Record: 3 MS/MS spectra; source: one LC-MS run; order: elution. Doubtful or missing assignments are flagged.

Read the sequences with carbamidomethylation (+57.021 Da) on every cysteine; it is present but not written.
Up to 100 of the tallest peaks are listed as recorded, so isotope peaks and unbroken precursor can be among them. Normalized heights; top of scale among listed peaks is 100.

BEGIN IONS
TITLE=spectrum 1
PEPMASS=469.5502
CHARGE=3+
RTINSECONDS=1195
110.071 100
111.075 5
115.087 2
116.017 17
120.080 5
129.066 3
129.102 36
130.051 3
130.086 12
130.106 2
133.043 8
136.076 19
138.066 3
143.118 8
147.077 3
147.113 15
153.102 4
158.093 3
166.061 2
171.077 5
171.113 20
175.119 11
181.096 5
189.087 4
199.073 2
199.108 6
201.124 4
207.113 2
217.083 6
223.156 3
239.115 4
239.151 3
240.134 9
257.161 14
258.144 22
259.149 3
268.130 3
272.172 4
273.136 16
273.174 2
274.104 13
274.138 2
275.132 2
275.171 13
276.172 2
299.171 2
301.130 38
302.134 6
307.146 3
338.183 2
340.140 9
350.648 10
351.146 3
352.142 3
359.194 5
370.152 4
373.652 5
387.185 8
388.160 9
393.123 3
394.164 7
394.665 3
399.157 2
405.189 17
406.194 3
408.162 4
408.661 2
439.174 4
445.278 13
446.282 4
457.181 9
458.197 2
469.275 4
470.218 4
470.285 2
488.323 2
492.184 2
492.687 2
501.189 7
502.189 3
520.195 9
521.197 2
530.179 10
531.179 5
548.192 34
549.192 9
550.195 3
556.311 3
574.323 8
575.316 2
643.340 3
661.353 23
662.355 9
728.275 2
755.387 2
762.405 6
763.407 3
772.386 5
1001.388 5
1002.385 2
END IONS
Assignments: [(110.071, "Imm-H"), (111.075, "Imm-H iso1"), (129.102, "y1-H2O"), (130.086, "y1-NH3"), (130.106, "y1-H2O iso1"), (133.043, "Imm-C(cam)"), (136.076, "Imm-Y"), (143.118, "internal GI-CO"), (147.113, "y1"), (171.077, "internal TS-H2O"), (171.113, "internal GI"), (181.096, "internal PT-H2O"), (189.087, "internal TS"), (199.073, "internal SE-H2O"), (199.108, "internal PT"), (217.083, "internal SE"), (257.161, "y2-H2O"), (258.144, "y2-NH3"), (259.149, "y2-NH3 iso1"), (273.136, "a2"), (274.104, "internal SEG"), (274.138, "a2 iso1"), (275.171, "y2"), (276.172, "y2 iso1"), (299.171, "internal GIQ"), (301.130, "b2"), (302.134, "b2 iso1"), (370.152, "b3-H2O"), (373.652, "b6^2+"), (387.185, "internal SEGI"), (388.160, "b3"), (408.162, "b7-H2O^2+"), (408.661, "b7-H2O^2+ iso1"), (445.278, "y4"), (446.282, "y4 iso1"), (501.189, "b9-H2O^2+"), (520.195, "a4"), (521.197, "a4 iso1"), (530.179, "b4-H2O"), (531.179, "b4-H2O iso1"), (548.192, "b4"), (549.192, "b4 iso1"), (550.195, "b4 iso2"), (556.311, "y5-H2O"), (574.323, "y5"), (643.340, "y6-H2O"), (661.353, "y6"), (662.355, "y6 iso1"), (728.275, "b6-H2O"), (762.405, "y7"), (763.407, "y7 iso1"), (1001.388, "b9-H2O"), (1002.385, "b9-H2O iso1")]
Top hit: HYSCPTSEGIQK [firm]
Monoisotopic mass: 1405.6296 Da | Explained intensity: 74% | Protein match: TBC1 domain family member 2B (TBC1D2B, Q9UPU7) | Neutral mass: 1405.629 Da

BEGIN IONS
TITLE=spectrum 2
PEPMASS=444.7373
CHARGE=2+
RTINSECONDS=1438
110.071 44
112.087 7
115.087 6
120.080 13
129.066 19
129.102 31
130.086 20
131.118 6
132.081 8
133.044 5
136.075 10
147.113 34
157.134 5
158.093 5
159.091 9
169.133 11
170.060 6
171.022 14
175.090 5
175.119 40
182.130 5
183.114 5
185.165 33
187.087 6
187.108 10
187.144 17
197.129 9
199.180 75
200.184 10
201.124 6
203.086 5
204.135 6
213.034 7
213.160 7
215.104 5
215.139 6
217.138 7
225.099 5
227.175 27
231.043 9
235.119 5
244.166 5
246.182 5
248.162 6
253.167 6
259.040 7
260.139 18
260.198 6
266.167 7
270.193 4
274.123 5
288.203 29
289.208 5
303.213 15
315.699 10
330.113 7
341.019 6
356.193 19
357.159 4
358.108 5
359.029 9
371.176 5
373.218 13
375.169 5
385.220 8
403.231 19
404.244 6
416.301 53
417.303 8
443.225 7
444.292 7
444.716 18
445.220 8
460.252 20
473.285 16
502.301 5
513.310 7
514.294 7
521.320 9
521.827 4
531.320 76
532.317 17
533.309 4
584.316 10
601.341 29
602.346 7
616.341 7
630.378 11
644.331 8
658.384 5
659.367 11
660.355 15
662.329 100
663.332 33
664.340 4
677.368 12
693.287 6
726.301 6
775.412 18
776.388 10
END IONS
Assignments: [(129.102, "y1-H2O"), (130.086, "y1-NH3"), (147.113, "y1"), (201.124, "a2"), (246.182, "y2"), (513.310, "y5-H2O"), (514.294, "y5-NH3"), (531.320, "y5"), (660.355, "y6")]
Top hit: DLEGVEVK [fair]; alternatively TWQANLR [speculative]
Another sequence also explains some of the peaks.
Neutral mass: 887.460 Da

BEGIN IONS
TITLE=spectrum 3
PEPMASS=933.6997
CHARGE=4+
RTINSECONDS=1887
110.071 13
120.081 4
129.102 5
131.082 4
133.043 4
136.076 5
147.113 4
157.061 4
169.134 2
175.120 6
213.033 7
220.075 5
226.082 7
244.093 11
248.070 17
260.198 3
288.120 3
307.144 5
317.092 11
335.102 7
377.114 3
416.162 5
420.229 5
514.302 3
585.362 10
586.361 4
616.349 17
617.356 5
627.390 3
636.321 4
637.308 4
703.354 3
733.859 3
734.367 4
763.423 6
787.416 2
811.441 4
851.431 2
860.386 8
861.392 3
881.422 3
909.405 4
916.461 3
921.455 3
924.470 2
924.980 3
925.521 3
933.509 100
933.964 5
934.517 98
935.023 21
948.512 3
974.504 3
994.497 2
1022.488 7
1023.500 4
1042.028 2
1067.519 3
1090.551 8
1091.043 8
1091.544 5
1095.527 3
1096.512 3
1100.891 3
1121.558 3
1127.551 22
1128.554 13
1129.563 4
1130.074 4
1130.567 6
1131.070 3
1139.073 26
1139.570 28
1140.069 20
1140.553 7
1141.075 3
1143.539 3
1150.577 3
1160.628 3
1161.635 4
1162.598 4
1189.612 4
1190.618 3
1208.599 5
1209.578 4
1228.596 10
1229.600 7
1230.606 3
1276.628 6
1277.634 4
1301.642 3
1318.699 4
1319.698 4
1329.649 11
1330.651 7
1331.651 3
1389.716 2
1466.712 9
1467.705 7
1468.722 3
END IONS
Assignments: [(110.071, "Imm-H"), (133.043, "Imm-C(cam)"), (136.076, "Imm-Y"), (175.120, "y1"), (220.075, "a2"), (248.070, "b2"), (288.120, "internal TDA"), (317.092, "b3-H2O"), (335.102, "b3"), (416.162, "b4-H2O"), (733.859, "y13^2+"), (734.367, "y13^2+ iso1"), (860.386, "y7"), (861.392, "y7 iso1"), (1042.028, "y19^2+"), (1090.551, "y20^2+"), (1091.043, "y20^2+ iso1"), (1091.544, "y20^2+ iso2"), (1127.551, "y10"), (1128.554, "y10 iso1"), (1129.563, "y10 iso2"), (1130.567, "y21-NH3^2+"), (1131.070, "y21-NH3^2+ iso1"), (1139.073, "y21^2+"), (1139.570, "y21^2+ iso1"), (1140.069, "y21^2+ iso2"), (1143.539, "b33^3+"), (1228.596, "y11"), (1229.600, "y11 iso1"), (1230.606, "y11 iso2"), (1329.649, "y12"), (1330.651, "y12 iso1"), (1331.651, "y12 iso2"), (1466.712, "y13"), (1467.705, "y13 iso1")]
Top hit: SCSVTDAVAEQGHLPPPSVAYVHTTPGLPSGWEER [good]
Monoisotopic mass: 3730.7686 Da | Explained intensity: 39% | Neutral mass: 3730.770 Da

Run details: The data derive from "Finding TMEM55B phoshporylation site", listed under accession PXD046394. Taxon: Homo sapiens. The study asks how the lysosomal protein TMEM55B responds to oxidative stress, including its interactors, phosphorylation and ubiquitination. GFP-tagged wild-type TMEM55B was pulled down from U2OS cells treated with or without sodium arsenite, and the bound proteins were identified by mass spectrometry. The proteins had been digested by trypsin. Peptides were fragmented with HCD and the spectra were recorded on Orbitrap Fusion Lumos.